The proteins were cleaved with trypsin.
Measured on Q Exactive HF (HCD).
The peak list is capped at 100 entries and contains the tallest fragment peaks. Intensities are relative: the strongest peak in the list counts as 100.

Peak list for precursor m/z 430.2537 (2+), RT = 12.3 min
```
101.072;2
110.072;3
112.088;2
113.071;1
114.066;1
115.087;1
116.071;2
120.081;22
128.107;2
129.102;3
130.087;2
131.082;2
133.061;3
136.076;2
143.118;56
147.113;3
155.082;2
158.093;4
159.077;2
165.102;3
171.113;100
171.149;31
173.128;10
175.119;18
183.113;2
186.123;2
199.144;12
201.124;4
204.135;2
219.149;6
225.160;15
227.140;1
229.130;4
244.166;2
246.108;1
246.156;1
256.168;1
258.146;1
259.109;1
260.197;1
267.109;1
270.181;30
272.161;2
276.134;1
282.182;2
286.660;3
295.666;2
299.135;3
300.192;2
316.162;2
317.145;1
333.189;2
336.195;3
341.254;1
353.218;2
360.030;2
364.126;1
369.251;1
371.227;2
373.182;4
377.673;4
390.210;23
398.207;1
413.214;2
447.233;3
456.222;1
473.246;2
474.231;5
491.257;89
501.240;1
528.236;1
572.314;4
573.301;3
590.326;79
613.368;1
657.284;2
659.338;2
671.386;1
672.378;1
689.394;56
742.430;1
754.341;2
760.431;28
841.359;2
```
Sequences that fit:
1. VAVVTGSAR, near certain, 99%
Calculated monoisotopic mass: 858.4923 Da | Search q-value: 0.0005 | Neutral mass: 858.493 Da | Residues the ladder does not order: none
Annotation: 112.088 = immonium R-NH3 | 131.082 = int TG-CO | 143.118 = a2 | 158.093 = y1-NH3 | 159.077 = int TG | 171.113 = b2 | 171.149 = int VV-CO | 173.128 = int VT-CO | 175.119 = y1 | 183.113 = int VT-H2O | 199.144 = int VV | 201.124 = int VT | 229.130 = y2-NH3 | 246.108 = int TGS | 246.156 = y2 | 258.146 = int VTG | 270.181 = b3 | 282.182 = int VVT-H2O | 286.660 = y6-H2O++ | 295.666 = y6++ | 300.192 = int VVT | 316.162 = y3-NH3 | 317.145 = int TGSA | 333.189 = y3 | 336.195 = y7-H2O++ | 341.254 = a4 | 369.251 = b4 | 371.227 = int AVVT | 373.182 = y4-NH3 | 390.210 = y4 | 473.246 = y5-H2O | 474.231 = y5-NH3 | 491.257 = y5 | 572.314 = y6-H2O | 573.301 = y6-NH3 | 590.326 = y6 | 671.386 = y7-H2O | 689.394 = y7 | 760.431 = y8